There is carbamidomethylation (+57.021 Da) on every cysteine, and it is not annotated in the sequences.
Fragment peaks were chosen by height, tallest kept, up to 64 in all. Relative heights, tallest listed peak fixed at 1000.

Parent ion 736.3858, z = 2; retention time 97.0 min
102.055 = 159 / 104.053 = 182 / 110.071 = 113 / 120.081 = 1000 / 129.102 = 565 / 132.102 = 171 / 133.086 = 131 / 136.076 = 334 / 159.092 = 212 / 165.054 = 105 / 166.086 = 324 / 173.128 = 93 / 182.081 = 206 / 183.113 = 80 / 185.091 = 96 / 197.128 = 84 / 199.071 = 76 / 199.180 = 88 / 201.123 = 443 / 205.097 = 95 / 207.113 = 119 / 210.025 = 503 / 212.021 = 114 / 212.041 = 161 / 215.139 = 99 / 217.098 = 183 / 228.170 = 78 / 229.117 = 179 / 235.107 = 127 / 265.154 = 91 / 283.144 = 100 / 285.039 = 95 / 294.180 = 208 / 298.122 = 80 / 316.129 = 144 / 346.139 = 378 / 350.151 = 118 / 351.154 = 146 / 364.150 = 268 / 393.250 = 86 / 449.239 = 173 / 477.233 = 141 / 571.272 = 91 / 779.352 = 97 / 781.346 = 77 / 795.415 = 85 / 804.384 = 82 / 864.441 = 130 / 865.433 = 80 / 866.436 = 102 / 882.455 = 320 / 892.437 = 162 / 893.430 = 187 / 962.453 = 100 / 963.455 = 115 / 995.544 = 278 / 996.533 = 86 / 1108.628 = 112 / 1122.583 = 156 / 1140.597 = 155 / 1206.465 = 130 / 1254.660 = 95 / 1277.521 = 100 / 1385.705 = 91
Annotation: imm E = 102.055, imm F = 120.081, y1 = 166.086, a2 = 207.113, b2-H2O = 217.098, b2 = 235.107, y2 = 294.180, b3-H2O = 346.139, b3 = 364.150, y3 = 393.250, a4 = 449.239, b4 = 477.233, y7 = 795.415, y8-H2O = 864.441, y8-NH3 = 865.433, y8 = 882.455, y9 = 995.544, y10 = 1108.628
Best match: FSEIISSISDVKF
Conf.: 0.99
PTMs: none
Calculated monoisotopic mass: 1470.7606 Da
Precursor mass error: -2.4 ppm
Explained intensity: 38%
Observed mass: 1470.757 Da
Residues the ladder does not order: F1-S2, S7-D10

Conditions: The sample was sourced from Homo sapiens. Sample details: material: prefrontal cortex, sarkosyl-insoluble filament extract; clinical group: FTLD-TDP type C; extract: sarkosyl-insoluble, chymotrypsin digest; fraction: 2. The protease used was chymotrypsin. Which instrument and fragmentation? Q Exactive Plus and HCD.